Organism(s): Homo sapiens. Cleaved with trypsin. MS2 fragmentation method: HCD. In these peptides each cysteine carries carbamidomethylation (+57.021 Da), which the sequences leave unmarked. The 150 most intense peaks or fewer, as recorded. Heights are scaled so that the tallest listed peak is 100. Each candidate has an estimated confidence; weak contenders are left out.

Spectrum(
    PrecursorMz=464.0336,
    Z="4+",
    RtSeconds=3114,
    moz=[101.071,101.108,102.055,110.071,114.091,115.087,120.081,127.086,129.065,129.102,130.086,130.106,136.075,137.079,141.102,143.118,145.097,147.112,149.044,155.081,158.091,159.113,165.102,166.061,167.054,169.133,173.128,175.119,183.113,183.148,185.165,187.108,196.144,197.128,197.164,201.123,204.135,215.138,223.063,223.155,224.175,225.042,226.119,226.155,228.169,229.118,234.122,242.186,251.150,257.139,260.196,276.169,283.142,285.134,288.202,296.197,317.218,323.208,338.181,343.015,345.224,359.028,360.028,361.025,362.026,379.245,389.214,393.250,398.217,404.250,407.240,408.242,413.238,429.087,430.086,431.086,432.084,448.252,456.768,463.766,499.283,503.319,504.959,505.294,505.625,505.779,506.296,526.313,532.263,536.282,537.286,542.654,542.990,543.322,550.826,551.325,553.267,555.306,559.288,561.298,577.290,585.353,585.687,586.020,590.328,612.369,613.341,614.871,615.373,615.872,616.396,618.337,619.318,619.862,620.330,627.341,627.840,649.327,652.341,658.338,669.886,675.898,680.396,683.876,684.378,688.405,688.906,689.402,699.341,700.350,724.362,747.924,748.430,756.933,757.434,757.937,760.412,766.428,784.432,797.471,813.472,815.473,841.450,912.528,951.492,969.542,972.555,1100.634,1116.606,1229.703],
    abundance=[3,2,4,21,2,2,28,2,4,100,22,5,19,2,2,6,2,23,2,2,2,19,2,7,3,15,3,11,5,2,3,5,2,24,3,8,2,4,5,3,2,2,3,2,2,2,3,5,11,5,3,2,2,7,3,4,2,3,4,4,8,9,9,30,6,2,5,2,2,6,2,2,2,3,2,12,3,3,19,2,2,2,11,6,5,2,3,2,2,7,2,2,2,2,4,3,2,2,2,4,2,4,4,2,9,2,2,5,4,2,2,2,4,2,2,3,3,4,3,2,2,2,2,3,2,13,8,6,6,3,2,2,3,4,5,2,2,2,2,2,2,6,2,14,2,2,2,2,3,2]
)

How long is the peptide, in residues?
Peptide length = 16 residues.

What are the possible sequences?
VKIHFKVNRDIVSGLK
Confidence in the match: near certain, 99%

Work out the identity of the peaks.
- 147.112: y1 +K
- 260.196: y2 +L
- 317.218: y3 +G
- 159.113: y3²⁺
- 404.250: y4 +S
- 503.319: y5 +V
- 616.396: y6 +I
- 1100.634: y10
- 550.826: y10²⁺
- 614.871: y11²⁺ +K
- 688.405: y12²⁺ +F
- 756.933: y13²⁺ +H
- 504.959: y13³⁺
- 813.472: y14²⁺ +I
- 542.654: y14³⁺
- 407.240: y14⁴⁺
- 585.353: y15³⁺ +K
- 228.169: b2 +VK
- 675.898: b11²⁺
- 129.102: y1-H2O
- 130.086: y1-NH3
- 242.186: y2-H2O
- 747.924: y13-H2O²⁺
- 379.245: internal KIH
- 398.217: internal IHF
- 526.313: internal KIHF
- 101.108: imm. K
- 110.071: imm. H
- 120.081: imm. F
- 130.106: y1-H2O 13C
- 505.294: y13³⁺ 13C
- 505.625: y13³⁺ 13C2
- 542.990: y14³⁺ 13C
- 543.322: y14³⁺ 13C2
- 551.325: y10²⁺ 13C
- 585.687: y15³⁺ 13C
- 586.020: y15³⁺ 13C2
- 615.373: y11²⁺ 13C
- 615.872: y11²⁺ 13C2
- 688.906: y12²⁺ 13C
- 689.402: y12²⁺ 13C2
- 748.430: y13-H2O²⁺ 13C
- 757.434: y13²⁺ 13C
- 757.937: y13²⁺ 13C2